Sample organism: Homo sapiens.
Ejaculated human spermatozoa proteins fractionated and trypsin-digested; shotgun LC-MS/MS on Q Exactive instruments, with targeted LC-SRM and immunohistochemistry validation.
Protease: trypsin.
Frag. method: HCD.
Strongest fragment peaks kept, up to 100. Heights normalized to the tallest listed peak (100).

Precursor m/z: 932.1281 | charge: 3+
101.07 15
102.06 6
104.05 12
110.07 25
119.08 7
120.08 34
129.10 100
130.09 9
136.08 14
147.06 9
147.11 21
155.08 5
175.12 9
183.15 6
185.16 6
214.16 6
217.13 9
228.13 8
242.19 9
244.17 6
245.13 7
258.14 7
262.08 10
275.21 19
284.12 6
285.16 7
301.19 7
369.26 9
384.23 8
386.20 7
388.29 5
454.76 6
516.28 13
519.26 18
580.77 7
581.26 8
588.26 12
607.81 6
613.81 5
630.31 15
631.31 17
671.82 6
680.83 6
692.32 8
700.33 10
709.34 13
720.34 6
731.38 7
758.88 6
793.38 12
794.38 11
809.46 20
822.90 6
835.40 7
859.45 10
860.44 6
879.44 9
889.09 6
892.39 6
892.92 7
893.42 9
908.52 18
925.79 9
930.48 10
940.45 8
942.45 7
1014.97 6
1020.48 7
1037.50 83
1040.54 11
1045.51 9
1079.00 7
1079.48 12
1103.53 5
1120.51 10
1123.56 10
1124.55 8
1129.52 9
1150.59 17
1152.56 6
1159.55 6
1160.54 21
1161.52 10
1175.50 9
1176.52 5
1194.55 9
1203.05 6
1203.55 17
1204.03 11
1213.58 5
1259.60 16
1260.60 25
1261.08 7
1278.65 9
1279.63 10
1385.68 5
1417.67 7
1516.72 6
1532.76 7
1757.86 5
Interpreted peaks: 147.11 = y(1) +K, 244.17 = y(2) +P, 301.19 = y(3) +G, 516.28 = y(5) +SQ, 630.31 = y(6) +N, 793.38 = y(7) +Y, 940.45 = y(8) +F, 1037.50 = y(9) +P, 519.26 = y(9)++, 1150.59 = y(10) +L, 1278.65 = y(11) +Q, 228.13 = b(3) +GGL, 384.23 = b(4) +R, 731.38 = b(7) +PSY, 859.45 = b(8) +Q, 930.48 = b(9) +A, 1045.51 = b(10) +N(deam), 1160.54 = b(11) +D, 580.77 = b(11)++, 1259.60 = b(12) +V, 680.83 = b(13)++ +T, 1417.67 = b(14) +G, 709.34 = b(14)++, 1516.72 = b(15) +V, 758.88 = b(15)++, 822.90 = b(16)++ +Q, 1757.86 = b(17) +L, 879.44 = b(17)++, 129.10 = y(1)-H2O, 130.09 = y(1)-NH3, 1020.48 = y(9)-NH3, 631.31 = y(11)-NH3++, 671.82 = b(13)-H2O++, 700.33 = b(14)-H2O++, 155.08 = internal-GP, 217.13 = internal-PF-CO, 245.13 = internal-PF, 258.14 = internal-VTG, 386.20 = internal-TGVQ, 101.07 = Imm-Q, 120.08 = Imm-F, 136.08 = Imm-Y
Leading candidate: GGLRPSYQAN(deam)DVTGVQLPFYNSQGPK
P(correct): 0.98
Modified residues: deamidation on N10
Monoisotopic mass: 2793.3722 Da
Share of listed intensity explained: 54%
Bond coverage: 20 of 25
Protein: Cilia- and flagella- associated protein 210 (CFAP210, Q0VFZ6)
Stretches of unproven order: G1-L3, P5-Y7, S22-Q23